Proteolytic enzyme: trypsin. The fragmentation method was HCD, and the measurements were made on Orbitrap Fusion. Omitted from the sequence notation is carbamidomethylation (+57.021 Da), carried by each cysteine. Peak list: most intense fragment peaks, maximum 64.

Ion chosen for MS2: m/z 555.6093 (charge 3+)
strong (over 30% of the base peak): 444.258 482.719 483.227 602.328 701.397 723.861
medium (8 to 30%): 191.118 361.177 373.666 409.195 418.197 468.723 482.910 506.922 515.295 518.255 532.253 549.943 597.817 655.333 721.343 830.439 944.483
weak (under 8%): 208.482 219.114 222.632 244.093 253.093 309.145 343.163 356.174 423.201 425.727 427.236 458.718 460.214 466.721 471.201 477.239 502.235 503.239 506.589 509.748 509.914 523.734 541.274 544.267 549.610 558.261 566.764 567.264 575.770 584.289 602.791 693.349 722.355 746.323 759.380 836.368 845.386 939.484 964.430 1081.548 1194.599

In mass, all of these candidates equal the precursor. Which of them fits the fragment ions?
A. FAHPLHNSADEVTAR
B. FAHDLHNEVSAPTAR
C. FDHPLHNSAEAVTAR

Option B: FAHDLHNEVSAPTAR.

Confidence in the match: 99%
Fragment annotation: 191.118 a(2) | 219.114 b(2) | 222.632 y(4)++ | 244.093 internal NE | 253.093 internal HD | 343.163 internal NEV | 356.174 b(3) | 361.177 b(6)++ | 409.195 b(7)-H2O++ | 418.197 b(7)++ | 427.236 y(4)-NH3 | 444.258 y(4) | 471.201 b(4) | 482.719 b(8)++ | 482.910 y(13)+++ | 503.239 internal HDLH | 506.589 y(14)+++ | 506.922 y(14)+++ iso1 | 515.295 y(5) | 532.253 b(9)++ | 541.274 y(10)++ | 549.610 p-H2O+++ | 549.943 p-H2O+++ iso1 | 566.764 b(10)-H2O++ | 567.264 b(10)-H2O++ iso1 | 575.770 b(10)++ | 584.289 b(5) | 597.817 y(11)++ | 602.328 y(6) | 655.333 y(12)++ | 693.349 a(6) | 701.397 y(7) | 721.343 b(6) | 723.861 y(13)++ | 759.380 y(14)++ | 830.439 y(8) | 944.483 y(9) | 964.430 b(8) | 1081.548 y(10)